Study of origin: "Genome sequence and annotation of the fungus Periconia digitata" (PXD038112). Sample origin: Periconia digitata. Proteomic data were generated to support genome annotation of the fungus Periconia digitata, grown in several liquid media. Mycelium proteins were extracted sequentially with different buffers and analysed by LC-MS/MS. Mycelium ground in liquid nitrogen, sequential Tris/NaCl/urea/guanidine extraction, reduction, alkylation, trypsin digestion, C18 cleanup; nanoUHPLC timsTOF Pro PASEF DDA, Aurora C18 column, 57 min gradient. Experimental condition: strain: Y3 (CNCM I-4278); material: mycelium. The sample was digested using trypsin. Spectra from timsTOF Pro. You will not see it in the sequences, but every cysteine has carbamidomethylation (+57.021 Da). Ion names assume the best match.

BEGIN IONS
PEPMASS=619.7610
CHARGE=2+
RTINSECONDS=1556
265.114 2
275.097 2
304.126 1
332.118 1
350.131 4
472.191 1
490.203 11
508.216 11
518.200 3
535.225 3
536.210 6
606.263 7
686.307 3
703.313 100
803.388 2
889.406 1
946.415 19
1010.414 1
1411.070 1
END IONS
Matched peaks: y5+ 535.23, y6+ 606.26, y7+ 703.31, y9+ 946.42, b3+ 350.13, b4+ 536.21, b2-H2O+ 275.10, b3-H2O+ 332.12, b4-H2O+ 518.20, a2+ 265.11, a4+ 508.22
Putative IDs:
  EYGWPAGMGDR	confident
Elemental formula: C54H75N15O17S; Mass error: -9.0 ppm; Matched intensity: 88%; Bonds covered: 5 of 10; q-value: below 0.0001; Protein: Thioredoxin peroxidase (PDIGIT_LOCUS1336, A0A9W4XE21); Organism: Periconia digitata; Residues the ladder does not order: E1-Y2, G7-R11